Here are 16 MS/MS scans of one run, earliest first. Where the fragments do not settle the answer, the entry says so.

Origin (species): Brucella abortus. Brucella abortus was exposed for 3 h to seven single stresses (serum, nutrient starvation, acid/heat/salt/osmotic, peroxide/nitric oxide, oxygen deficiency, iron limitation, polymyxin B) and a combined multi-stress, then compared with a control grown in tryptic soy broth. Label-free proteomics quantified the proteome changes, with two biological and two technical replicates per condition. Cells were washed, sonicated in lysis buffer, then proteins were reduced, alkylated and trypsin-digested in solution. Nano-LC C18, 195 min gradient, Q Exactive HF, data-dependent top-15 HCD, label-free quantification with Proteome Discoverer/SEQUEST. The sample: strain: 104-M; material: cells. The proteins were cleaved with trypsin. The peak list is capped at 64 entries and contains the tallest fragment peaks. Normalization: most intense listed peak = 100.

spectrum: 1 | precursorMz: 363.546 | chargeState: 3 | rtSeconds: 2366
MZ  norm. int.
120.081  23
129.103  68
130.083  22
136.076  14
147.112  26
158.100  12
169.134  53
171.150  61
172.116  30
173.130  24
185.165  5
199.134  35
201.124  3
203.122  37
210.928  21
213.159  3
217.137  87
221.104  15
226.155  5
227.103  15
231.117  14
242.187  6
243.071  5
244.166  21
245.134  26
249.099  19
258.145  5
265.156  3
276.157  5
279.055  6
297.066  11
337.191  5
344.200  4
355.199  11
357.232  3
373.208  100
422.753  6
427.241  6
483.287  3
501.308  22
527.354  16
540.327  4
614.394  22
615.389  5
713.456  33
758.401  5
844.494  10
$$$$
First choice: MLMVLKPEK
Match probability: 0.99
Elemental formula: C49H89N11O12S2 | Theoretical neutral mass: 1087.6134 Da | Matched intensity: 46% | Protein match: Phosphoribosylformylglycinamidine synthase subunit PurL (purL, Q57DR8) | Position in protein: 318-326 | Measured neutral mass: 1087.616 Da
Peak identities: 147.112 is y1 | 276.157 is y2 | 373.208 is y3 | 501.308 is y4 | 614.394 is y5 | 713.456 is y6 | 357.232 is y6^2 | 844.494 is y7 | 422.753 is y7^2 | 245.134 is b2 | 129.103 is y1-18 | 258.145 is y2-18 | 355.199 is y3-18 | 483.287 is y4-18 | 217.137 is a2 | 344.200 is int LMV

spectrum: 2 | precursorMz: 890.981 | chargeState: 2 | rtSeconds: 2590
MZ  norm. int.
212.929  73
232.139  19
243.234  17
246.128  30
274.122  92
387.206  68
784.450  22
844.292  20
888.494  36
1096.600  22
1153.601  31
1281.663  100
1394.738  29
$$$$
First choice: C[Carbamidomethyl]IIIGAGHAGSQAAVSLR
Match probability: 0.90
Elemental formula: C75H129N25O23S | Theoretical neutral mass: 1779.9414 Da | Matched intensity: 73% | Protein match: Pyridine nucleotide-disulphide oxidoreductase family protein (BruAb2_0502, Q578L3) | Position in protein: 5-22 | Measured neutral mass: 1779.947 Da
Peak identities: 888.494 is y9 | 1096.600 is y11 | 1153.601 is y12 | 1281.663 is y14 | 1394.738 is y15 | 274.122 is b2 | 387.206 is b3 | 246.128 is a2

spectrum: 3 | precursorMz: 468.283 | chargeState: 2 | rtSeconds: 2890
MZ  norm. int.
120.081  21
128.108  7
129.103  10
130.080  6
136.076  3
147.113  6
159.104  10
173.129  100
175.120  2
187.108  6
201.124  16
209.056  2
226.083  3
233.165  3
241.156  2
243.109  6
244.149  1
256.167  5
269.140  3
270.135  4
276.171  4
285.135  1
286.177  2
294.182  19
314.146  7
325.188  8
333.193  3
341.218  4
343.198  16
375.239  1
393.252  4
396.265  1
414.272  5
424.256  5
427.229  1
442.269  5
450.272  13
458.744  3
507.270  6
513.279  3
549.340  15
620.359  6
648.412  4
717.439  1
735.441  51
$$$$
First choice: TVSVVGVFK
Match probability: 0.99
Elemental formula: C44H74N10O12 | Theoretical neutral mass: 934.5488 Da | Matched intensity: 73% | Protein match: DUF2291 domain-containing protein (BruAb2_0370, Q578Y3) | Position in protein: 193-201 | Measured neutral mass: 934.551 Da
Peak identities: 147.113 is y1 | 294.182 is y2 | 393.252 is y3 | 450.272 is y4 | 549.340 is y5 | 648.412 is y6 | 735.441 is y7 | 201.124 is b2 | 129.103 is y1-18 | 276.171 is y2-18 | 375.239 is y3-18 | 173.129 is a2 | 187.108 is int VS | 256.167 is int VVG | 286.177 is int VSV | 343.198 is int SVVG | 120.081 is imm F

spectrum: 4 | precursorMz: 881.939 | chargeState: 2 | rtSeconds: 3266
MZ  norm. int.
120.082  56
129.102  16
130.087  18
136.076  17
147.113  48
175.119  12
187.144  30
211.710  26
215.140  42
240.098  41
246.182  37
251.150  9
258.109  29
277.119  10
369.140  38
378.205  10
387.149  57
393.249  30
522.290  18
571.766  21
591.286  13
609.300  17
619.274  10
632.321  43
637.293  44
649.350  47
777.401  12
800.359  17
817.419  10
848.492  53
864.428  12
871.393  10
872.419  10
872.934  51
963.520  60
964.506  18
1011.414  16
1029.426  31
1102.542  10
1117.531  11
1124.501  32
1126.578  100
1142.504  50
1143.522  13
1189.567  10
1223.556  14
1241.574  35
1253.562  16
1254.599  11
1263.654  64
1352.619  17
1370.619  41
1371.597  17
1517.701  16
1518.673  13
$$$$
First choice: EQELHYDGGLVEFVK
Match probability: 0.99
Elemental formula: C80H119N19O26 | Theoretical neutral mass: 1761.8574 Da | Matched intensity: 77% | Protein match: DNA gyrase subunit B (gyrB, Q57FP6) | Position in protein: 222-236 | Measured neutral mass: 1761.863 Da
Peak identities: 147.113 is y1 | 246.182 is y2 | 393.249 is y3 | 522.290 is y4 | 848.492 is y8 | 963.520 is y9 | 1126.578 is y10 | 1263.654 is y11 | 632.321 is y11^2 | 817.419 is y14^2 | 258.109 is b2 | 387.149 is b3 | 637.293 is b5 | 800.359 is b6 | 1029.426 is b9 | 1142.504 is b10 | 571.766 is b10^2 | 1241.574 is b11 | 1370.619 is b12 | 1517.701 is b13 | 129.102 is y1-18 | 130.087 is y1-17 | 240.098 is b2-18 | 369.140 is b3-18 | 619.274 is b5-18 | 1011.414 is b9-18 | 1124.501 is b10-18 | 1223.556 is b11-18 | 1352.619 is b12-18 | 609.300 is a5 | 872.934 is p-18^2 | 251.150 is int LH | 277.119 is int EF | 120.082 is imm F | 136.076 is imm Y

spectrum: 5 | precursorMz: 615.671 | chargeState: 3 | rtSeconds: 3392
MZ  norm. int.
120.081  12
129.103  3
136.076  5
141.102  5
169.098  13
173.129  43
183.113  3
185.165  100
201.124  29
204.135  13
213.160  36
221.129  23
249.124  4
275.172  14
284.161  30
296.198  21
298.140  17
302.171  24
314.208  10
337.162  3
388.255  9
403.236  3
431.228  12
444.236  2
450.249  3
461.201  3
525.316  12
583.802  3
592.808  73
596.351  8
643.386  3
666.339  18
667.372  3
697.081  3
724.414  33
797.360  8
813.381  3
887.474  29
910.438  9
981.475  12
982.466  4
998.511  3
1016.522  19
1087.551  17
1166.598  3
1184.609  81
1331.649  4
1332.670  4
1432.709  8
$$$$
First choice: VITVTFPAEYGAAHLAGK
Match probability: 0.99
Elemental formula: C86H133N21O24 | Theoretical neutral mass: 1843.9832 Da | Matched intensity: 92% | Protein match: Trigger factor (tig, Q57DK9) | Position in protein: 220-237 | Measured neutral mass: 1843.991 Da
Peak identities: 204.135 is y2 | 275.172 is y3 | 388.255 is y4 | 525.316 is y5 | 596.351 is y6 | 724.414 is y8 | 887.474 is y9 | 444.236 is y9^2 | 1016.522 is y10 | 1087.551 is y11 | 1184.609 is y12 | 592.808 is y12^2 | 666.339 is y13^2 | 1432.709 is y14 | 213.160 is b2 | 314.208 is b3 | 129.103 is y1-18 | 998.511 is y10-18 | 1166.598 is y12-18 | 583.802 is y12-18^2 | 296.198 is b3-18 | 643.386 is b6-18 | 185.165 is a2 | 141.102 is int PA-28 | 169.098 is int PA | 173.129 is int TV-28 | 183.113 is int TV-18 | 201.124 is int TV | 221.129 is int TF-28 | 249.124 is int TF | 284.161 is int TVT-18 | 298.140 is int PAE | 302.171 is int TVT | 337.162 is int GAAH | 461.201 is int PAEY | 120.081 is imm F | 136.076 is imm Y

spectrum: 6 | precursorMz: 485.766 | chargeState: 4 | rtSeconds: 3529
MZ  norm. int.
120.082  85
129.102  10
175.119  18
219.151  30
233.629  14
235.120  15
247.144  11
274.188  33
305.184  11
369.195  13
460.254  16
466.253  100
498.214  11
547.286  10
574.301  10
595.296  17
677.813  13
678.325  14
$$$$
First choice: VFLPHPEILEAVEPGHR
Match probability: 0.90
Elemental formula: C90H138N24O24 | Theoretical neutral mass: 1939.0316 Da | Matched intensity: 72% | Protein match: Pyruvate kinase (pyk, Q57BD3) | Position in protein: 107-123 | Measured neutral mass: 1939.035 Da
Peak identities: 175.119 is y1 | 369.195 is y3 | 466.253 is y4 | 233.629 is y4^2 | 595.296 is y5 | 247.144 is b2 | 219.151 is a2 | 235.120 is int PH | 574.301 is int PHPEI | 120.082 is imm F

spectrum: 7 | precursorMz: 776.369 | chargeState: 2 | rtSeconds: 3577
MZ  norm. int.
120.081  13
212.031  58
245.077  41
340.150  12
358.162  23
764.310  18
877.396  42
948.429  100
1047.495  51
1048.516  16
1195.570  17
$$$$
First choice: EDLFVALC[Carbamidomethyl]EHYR
Match probability: 0.99
Elemental formula: C69H102N18O21S | Theoretical neutral mass: 1550.7188 Da | Matched intensity: 77% | Protein match: Transcriptional regulator, TetR family (BruAb2_0116, Q579X0) | Position in protein: 97-108 | Measured neutral mass: 1550.723 Da
Peak identities: 764.310 is y5 | 877.396 is y6 | 948.429 is y7 | 1047.495 is y8 | 245.077 is b2 | 358.162 is b3 | 340.150 is b3-18 | 120.081 is imm F

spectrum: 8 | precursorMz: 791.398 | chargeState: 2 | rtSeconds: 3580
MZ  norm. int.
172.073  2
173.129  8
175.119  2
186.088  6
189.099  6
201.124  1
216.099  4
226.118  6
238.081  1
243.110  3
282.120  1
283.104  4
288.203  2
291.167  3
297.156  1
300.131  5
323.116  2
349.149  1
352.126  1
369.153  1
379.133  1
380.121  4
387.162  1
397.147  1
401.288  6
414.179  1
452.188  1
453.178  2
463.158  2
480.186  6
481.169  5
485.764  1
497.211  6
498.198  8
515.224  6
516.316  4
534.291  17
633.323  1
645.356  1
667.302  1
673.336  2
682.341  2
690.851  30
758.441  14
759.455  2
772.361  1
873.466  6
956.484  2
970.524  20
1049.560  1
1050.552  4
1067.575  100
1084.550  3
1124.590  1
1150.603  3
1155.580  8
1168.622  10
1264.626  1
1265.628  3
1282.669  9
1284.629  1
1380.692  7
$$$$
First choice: GGGQNTPPDLEDILR
Match probability: 0.99
Elemental formula: C66H108N20O25 | Theoretical neutral mass: 1580.7794 Da | Matched intensity: 69% | Protein match: Protein HflK (hlfK, Q57CB1) | Position in protein: 37-51 | Measured neutral mass: 1580.781 Da
Peak identities: 175.119 is y1 | 288.203 is y2 | 401.288 is y3 | 516.316 is y4 | 645.356 is y5 | 758.441 is y6 | 873.466 is y7 | 970.524 is y8 | 485.764 is y8^2 | 1067.575 is y9 | 534.291 is y9^2 | 1168.622 is y10 | 1282.669 is y11 | 172.073 is b3 | 300.131 is b4 | 414.179 is b5 | 515.224 is b6 | 1049.560 is y9-18 | 1050.552 is y9-17 | 1150.603 is y10-18 | 1265.628 is y11-17 | 633.323 is y11-17^2 | 282.120 is b4-18 | 283.104 is b4-17 | 397.147 is b5-17 | 497.211 is b6-18 | 498.198 is b6-17 | 186.088 is int GQ | 216.099 is int NT | 243.110 is int QN

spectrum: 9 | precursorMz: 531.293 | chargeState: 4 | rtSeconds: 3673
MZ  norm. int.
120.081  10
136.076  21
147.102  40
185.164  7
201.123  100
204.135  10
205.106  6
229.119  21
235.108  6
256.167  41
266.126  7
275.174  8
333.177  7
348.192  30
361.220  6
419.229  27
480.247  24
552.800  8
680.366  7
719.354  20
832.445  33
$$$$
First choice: ATHGVFIAIGHAPAVSLFEGK
Match probability: 0.90
Elemental formula: C99H152N26O26 | Theoretical neutral mass: 2121.1371 Da | Matched intensity: 31% | Protein match: Thioredoxin reductase (trxB, Q57C14) | Position in protein: 238-258 | Measured neutral mass: 2121.143 Da
Peak identities: 204.135 is y2 | 333.177 is y3 | 480.247 is y4 | 680.366 is y6 | 552.800 is b11^2 | 832.445 is y8-18 | 266.126 is int GHA | 348.192 is int SLF | 120.081 is imm F

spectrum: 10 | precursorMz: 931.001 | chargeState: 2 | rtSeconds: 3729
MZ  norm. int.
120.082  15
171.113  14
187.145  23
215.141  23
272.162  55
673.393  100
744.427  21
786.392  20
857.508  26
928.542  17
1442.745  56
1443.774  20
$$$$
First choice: TLGFPTANMALAPQTSLK
Match probability: 0.90
Elemental formula: C83H137N21O25S | Theoretical neutral mass: 1859.9815 Da | Matched intensity: 90% | Protein match: Riboflavin biosynthesis protein (ribF, Q579P4) | Position in protein: 195-212 | Measured neutral mass: 1859.987 Da
Peak identities: 673.393 is y6 | 744.427 is y7 | 857.508 is y8 | 928.542 is y9 | 1442.745 is y14 | 215.141 is b2 | 272.162 is b3 | 187.145 is a2 | 171.113 is int LG | 120.082 is imm F

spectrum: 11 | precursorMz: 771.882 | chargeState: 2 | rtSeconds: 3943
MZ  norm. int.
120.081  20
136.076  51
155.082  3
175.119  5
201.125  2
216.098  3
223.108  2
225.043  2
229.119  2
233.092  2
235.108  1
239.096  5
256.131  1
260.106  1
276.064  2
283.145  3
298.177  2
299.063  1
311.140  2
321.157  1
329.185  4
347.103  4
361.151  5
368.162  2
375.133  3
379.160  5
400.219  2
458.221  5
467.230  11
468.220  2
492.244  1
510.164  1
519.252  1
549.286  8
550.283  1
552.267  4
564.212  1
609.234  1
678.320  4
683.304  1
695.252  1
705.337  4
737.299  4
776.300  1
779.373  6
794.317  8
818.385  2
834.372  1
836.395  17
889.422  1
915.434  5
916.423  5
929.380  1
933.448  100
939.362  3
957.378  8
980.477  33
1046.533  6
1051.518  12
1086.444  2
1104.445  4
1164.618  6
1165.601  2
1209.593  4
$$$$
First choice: YSQLAPLSMFEEK
Match probability: 0.90
Elemental formula: C70H107N15O22S | Theoretical neutral mass: 1541.7436 Da | Matched intensity: 36% | Protein match: Fumarate hydratase class I (fumB, Q57DG1) | Position in protein: 144-156 | Measured neutral mass: 1541.749 Da
Peak identities: 552.267 is y4 | 683.304 is y5 | 980.477 is y8 | 1051.518 is y9 | 1164.618 is y10 | 379.160 is b3 | 492.244 is b4 | 233.092 is b2-18 | 361.151 is b3-18 | 223.108 is a2 | 298.177 is int PLS | 329.185 is int SQL | 400.219 is int SQLA | 120.081 is imm F | 136.076 is imm Y
Another precursor seems to contribute: VC[Carbamidomethyl]DAYGAGYFYIPGTETC[Carbamidomethyl]LR (3+), giving 175.119 is y1 | 260.106 is b2 | 375.133 is b3 | 609.234 is b5 | 678.320 is y5 | 779.373 is y6 | 794.317 is b8 | 836.395 is y7 | 933.448 is y8 | 957.378 is b9 | 1046.533 is y9 | 1104.445 is b10 | 1209.593 is y10

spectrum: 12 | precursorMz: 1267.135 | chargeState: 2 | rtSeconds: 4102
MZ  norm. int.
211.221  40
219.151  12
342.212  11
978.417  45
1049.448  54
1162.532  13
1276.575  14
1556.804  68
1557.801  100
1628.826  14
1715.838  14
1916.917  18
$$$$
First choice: VGNVTFSNSAPLALIAGPC[Carbamidomethyl]QMETR
Match probability: 0.60
Measured neutral mass: 2532.255 Da
Peak identities: 978.417 is y8 | 1049.448 is y9 | 1162.532 is y10 | 1556.804 is y14 | 1557.801 is y14 M+1

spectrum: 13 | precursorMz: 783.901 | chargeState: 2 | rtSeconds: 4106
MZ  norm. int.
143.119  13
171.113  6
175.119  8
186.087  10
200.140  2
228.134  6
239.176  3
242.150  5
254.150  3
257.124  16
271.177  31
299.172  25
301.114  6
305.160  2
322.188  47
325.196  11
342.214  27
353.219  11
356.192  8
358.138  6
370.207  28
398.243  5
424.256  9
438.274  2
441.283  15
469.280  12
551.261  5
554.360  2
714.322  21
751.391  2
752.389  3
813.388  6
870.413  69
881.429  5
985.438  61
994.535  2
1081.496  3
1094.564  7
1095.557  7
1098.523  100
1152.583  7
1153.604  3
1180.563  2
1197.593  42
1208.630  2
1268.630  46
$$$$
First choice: AGGIAVLDGVYNDFR
Match probability: 0.99
Elemental formula: C70H107N19O22 | Theoretical neutral mass: 1565.7838 Da | Matched intensity: 83% | Protein match: Citrate lyase beta chain (BruAb2_0351, Q579A2) | Position in protein: 188-202 | Measured neutral mass: 1565.787 Da
Peak identities: 175.119 is y1 | 322.188 is y2 | 551.261 is y4 | 714.322 is y5 | 813.388 is y6 | 870.413 is y7 | 985.438 is y8 | 1098.523 is y9 | 1197.593 is y10 | 1268.630 is y11 | 186.087 is b3 | 299.172 is b4 | 370.207 is b5 | 469.280 is b6 | 305.160 is y2-17 | 1081.496 is y9-17 | 1180.563 is y10-17 | 271.177 is a4 | 342.214 is a5 | 441.283 is a6 | 143.119 is int GI-28 | 171.113 is int GI | 228.134 is int GGI | 242.150 is int GIA

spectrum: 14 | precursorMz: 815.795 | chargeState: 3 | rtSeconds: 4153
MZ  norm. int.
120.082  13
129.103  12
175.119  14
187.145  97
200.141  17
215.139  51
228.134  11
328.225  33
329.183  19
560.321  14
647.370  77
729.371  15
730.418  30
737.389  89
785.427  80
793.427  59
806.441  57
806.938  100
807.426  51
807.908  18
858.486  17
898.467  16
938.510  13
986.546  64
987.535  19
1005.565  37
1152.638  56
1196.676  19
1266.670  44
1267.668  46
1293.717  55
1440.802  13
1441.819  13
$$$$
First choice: TILIGEAAHVFPPIGAQGLNLGTR
Match probability: 0.90
Elemental formula: C111H181N31O31 | Theoretical neutral mass: 2444.3540 Da | Matched intensity: 50% | Protein match: UbiH, 2-octaprenyl-6-methoxyphenol hydroxylase (ubiH, Q577X2) | Position in protein: 323-346 | Measured neutral mass: 2444.363 Da
Peak identities: 175.119 is y1 | 560.321 is y5 | 730.418 is y7 | 858.486 is y8 | 986.546 is y10 | 1196.676 is y12 | 1293.717 is y13 | 647.370 is y13^2 | 1440.802 is y14 | 215.139 is b2 | 328.225 is b3 | 1005.565 is b10 | 1152.638 is b11 | 1441.819 is b14-18 | 187.145 is a2 | 200.141 is int LN-28 | 228.134 is int LN | 120.082 is imm F

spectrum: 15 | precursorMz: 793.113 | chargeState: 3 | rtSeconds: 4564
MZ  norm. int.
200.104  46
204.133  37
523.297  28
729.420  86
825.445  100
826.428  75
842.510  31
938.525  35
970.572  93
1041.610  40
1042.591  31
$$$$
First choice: IAVAQAEAALAQAQAQLANLQVGK
Match probability: 0.90
Elemental formula: C103H177N31O33 | Theoretical neutral mass: 2376.3125 Da | Matched intensity: 78% | Protein match: HlyD family secretion protein (BruAb2_0759, Q577M4) | Position in protein: 69-92 | Measured neutral mass: 2376.317 Da
Peak identities: 204.133 is y2 | 729.420 is y7 | 842.510 is y8 | 970.572 is y9 | 1041.610 is y10 | 825.445 is b9 | 938.525 is b10 | 200.104 is int AQ

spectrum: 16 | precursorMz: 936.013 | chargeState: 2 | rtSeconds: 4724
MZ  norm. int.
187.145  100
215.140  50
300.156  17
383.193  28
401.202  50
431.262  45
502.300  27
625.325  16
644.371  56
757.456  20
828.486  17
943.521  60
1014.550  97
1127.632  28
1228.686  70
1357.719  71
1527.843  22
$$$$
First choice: TIEGIETLADAIAAAGLNK
Match probability: 0.99
Elemental formula: C81H139N21O29 | Theoretical neutral mass: 1870.0048 Da | Matched intensity: 100% | Protein match: Iron compound ABC transporter, periplasmic iron compound-binding protein (BruAb2_0476, Q578N6) | Position in protein: 326-344 | Measured neutral mass: 1870.011 Da
Peak identities: 431.262 is y4 | 502.300 is y5 | 644.371 is y7 | 757.456 is y8 | 828.486 is y9 | 943.521 is y10 | 1014.550 is y11 | 1127.632 is y12 | 1228.686 is y13 | 1357.719 is y14 | 1527.843 is y16 | 215.140 is b2 | 401.202 is b4 | 383.193 is b4-18 | 625.325 is b6-18 | 187.145 is a2 | 300.156 is int IEG